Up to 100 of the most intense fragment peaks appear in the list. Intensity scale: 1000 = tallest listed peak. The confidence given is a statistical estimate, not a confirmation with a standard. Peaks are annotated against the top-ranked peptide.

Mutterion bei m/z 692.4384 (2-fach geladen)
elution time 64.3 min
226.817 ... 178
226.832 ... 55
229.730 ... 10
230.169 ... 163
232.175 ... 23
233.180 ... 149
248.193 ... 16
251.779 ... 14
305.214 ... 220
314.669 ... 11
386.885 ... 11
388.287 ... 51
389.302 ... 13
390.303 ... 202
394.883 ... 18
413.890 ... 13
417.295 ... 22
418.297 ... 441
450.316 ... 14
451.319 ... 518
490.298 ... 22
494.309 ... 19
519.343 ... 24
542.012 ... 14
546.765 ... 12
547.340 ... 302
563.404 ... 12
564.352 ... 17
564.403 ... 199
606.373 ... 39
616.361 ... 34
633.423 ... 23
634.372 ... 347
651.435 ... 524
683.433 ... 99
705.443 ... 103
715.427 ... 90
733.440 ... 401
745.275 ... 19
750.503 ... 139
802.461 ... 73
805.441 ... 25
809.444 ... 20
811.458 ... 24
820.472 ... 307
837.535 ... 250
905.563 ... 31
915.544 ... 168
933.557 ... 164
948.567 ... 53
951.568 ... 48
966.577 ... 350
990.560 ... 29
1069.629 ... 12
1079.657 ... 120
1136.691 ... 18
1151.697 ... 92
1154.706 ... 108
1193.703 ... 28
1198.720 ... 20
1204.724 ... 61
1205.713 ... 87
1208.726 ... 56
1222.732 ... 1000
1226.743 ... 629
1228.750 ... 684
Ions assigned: 451.32 y1, 564.40 y2, 651.44 y3, 750.50 y4, 837.54 y5, 966.58 y6, 418.30 b1, 547.34 b2, 634.37 b3, 733.44 b4, 820.47 b5, 933.56 b6, 633.42 y3-H2O, 948.57 y6-H2O, 616.36 b3-H2O, 715.43 b4-H2O, 802.46 b5-H2O, 915.54 b6-H2O, 390.30 a1, 519.34 a2, 606.37 a3, 705.44 a4, 905.56 a6, 683.43 parent-H2O^2, 305.21 intact tag
Peptide: [TMTpro]-IESVSLK[TMTpro] (prob. 0.99)
Modifications: a TMTpro tag on the N-terminus and a TMTpro tag on K7
Formula: C50[13C]14H112N10[15N]4O18
Monoisotopic mass: 1382.8630 Da
Mass error: -0.6 ppm
Matched intensity: 56%
Backbone bonds with an ion: 6 of 6
Precursor neutral mass: 1382.862 Da

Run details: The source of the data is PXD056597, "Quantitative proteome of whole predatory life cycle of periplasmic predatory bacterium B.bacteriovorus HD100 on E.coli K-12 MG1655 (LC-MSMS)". Sample source (organism): Bdellovibrio bacteriovorus HD100. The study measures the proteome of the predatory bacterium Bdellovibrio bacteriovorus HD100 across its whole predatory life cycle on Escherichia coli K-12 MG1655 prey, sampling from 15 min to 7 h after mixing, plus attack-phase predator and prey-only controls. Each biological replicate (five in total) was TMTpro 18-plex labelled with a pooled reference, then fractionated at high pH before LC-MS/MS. The protein sample was treated with trypsin for digestion. Acquisition instrument: Orbitrap Fusion Lumos.